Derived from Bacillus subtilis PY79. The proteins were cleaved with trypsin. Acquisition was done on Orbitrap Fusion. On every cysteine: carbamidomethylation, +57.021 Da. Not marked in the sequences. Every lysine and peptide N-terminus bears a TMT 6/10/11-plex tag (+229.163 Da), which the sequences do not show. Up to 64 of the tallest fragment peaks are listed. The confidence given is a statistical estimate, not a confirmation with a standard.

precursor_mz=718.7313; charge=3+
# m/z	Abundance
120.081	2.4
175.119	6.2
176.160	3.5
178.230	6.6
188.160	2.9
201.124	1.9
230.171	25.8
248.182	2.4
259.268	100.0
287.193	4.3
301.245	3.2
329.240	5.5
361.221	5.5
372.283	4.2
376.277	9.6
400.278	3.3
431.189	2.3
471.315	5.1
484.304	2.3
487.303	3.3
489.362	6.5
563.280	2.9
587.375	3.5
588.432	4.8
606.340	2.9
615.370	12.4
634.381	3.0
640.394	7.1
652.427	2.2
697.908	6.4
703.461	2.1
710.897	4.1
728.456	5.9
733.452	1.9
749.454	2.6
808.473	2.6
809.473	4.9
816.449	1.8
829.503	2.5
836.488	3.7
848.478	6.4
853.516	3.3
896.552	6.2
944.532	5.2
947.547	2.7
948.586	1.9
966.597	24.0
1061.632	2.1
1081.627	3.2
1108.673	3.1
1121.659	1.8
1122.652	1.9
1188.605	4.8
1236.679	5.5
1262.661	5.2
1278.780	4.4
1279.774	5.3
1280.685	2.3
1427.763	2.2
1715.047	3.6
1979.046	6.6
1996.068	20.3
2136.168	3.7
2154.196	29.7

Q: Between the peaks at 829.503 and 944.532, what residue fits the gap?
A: The two peaks differ by 115.029; this matches aspartate (D), residue mass 115.027.

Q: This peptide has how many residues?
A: The peptide has 15 residues.

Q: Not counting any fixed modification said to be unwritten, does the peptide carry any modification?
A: No.

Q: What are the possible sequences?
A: GISQITDEDISFSKR (99%)

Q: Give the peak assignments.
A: immonium F = 120.08, y1 = 175.12, whole tag = 230.17, b1 = 287.19, a2 = 372.28, b2 = 400.28, a4 = 587.38, b4 = 615.37, b5 = 728.46, y4-NH3 = 749.45, b6 = 829.50, y5-NH3 = 836.49, y5 = 853.52, b7 = 944.53, y6-H2O = 948.59, y6 = 966.60, y7 = 1081.63, b9 = 1188.61, precursor = 2154.20